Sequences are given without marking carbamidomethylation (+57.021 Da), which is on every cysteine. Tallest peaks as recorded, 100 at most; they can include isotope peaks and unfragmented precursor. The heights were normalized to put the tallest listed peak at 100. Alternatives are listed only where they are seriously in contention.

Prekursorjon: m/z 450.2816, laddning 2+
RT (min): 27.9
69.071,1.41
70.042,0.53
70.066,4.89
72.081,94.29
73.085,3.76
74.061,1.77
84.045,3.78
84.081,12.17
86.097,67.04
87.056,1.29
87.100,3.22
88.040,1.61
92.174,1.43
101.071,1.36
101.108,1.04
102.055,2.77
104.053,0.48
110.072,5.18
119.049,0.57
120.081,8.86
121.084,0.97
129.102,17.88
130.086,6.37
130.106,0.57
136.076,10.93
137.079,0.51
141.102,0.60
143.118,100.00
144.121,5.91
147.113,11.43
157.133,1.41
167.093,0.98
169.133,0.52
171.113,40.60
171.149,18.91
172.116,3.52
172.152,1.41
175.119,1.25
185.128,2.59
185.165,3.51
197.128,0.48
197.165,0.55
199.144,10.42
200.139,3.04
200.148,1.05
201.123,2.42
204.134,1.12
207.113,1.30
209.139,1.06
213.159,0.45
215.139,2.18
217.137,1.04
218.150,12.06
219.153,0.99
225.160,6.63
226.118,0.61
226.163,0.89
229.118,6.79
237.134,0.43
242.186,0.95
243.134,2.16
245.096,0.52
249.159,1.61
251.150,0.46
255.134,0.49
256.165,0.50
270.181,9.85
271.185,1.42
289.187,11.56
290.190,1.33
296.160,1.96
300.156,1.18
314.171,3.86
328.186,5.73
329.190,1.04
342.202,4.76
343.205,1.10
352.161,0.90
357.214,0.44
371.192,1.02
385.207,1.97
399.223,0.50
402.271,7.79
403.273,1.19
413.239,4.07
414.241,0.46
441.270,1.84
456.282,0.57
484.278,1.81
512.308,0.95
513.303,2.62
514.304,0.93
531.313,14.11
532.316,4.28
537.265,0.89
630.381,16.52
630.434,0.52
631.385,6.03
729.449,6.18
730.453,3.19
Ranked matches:
* GLVVELAAK - confident
Mass error: -0.1 ppm; Matched intensity: 89%; Backbone bonds with an ion: 7 of 8; From protein: Glycine--tRNA ligase beta subunit (glyS, B6EGT3); Neutral mass: 898.549 Da; Order not fixed by the main ion series: G1-L2
Peak assignments:
| m/z | ion |
|---|---|
| 72.081 | imm V |
| 73.085 | imm V isotope |
| 84.045 | imm E-H2O |
| 84.081 | imm K-NH3 |
| 86.097 | imm L/I |
| 87.100 | imm L/I isotope |
| 101.108 | imm K |
| 102.055 | imm E |
| 129.102 | y1-H2O |
| 130.086 | y1-NH3 |
| 130.106 | y1-H2O isotope |
| 143.118 | a2 |
| 144.121 | a2 isotope |
| 147.113 | y1 |
| 157.133 | int(LA-CO) |
| 171.113 | b2 |
| 171.149 | int(VV-CO) |
| 172.116 | b2 isotope |
| 172.152 | int(VV-CO) isotope |
| 185.128 | int(LA) |
| 185.165 | int(LV-CO) |
| 199.144 | int(VV) |
| 200.139 | y2-H2O |
| 200.148 | int(VV) isotope |
| 201.123 | y2-NH3 |
| 213.159 | int(LV) |
| 215.139 | int(EL-CO) |
| 218.150 | y2 |
| 219.153 | y2 isotope |
| 229.118 | int(VE) |
| 242.186 | a3 |
| 243.134 | int(EL) |
| 256.165 | int(LAA) |
| 270.181 | b3 |
| 271.185 | b3 isotope |
| 289.187 | y3 |
| 290.190 | y3 isotope |
| 296.160 | int(ELA-H2O) |
| 314.171 | int(ELA) |
| 328.186 | int(VVE) |
| 329.190 | int(VVE) isotope |
| 342.202 | int(VEL) |
| 343.205 | int(VEL) isotope |
| 385.207 | int(ELAA) |
| 402.271 | y4 |
| 403.273 | y4 isotope |
| 413.239 | int(VELA) |
| 414.241 | int(VELA) isotope |
| 441.270 | int(LVVE) |
| 513.303 | y5-H2O |
| 514.304 | y5-H2O isotope |
| 531.313 | y5 |
| 532.316 | y5 isotope |
| 630.381 | y6 |
| 631.385 | y6 isotope |
| 729.449 | y7 |
| 730.453 | y7 isotope |

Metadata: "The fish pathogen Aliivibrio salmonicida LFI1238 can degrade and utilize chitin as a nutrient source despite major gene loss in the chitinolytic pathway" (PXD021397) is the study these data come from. The sample is from Aliivibrio salmonicida LFI1238. Experimental condition: strain: LFI1238; medium: minimal medium with 1% beta-chitin as sole carbon source; time: mid-exponential phase. Proteolytic enzyme: trypsin. Fragmentation: HCD; instrument: Q Exactive.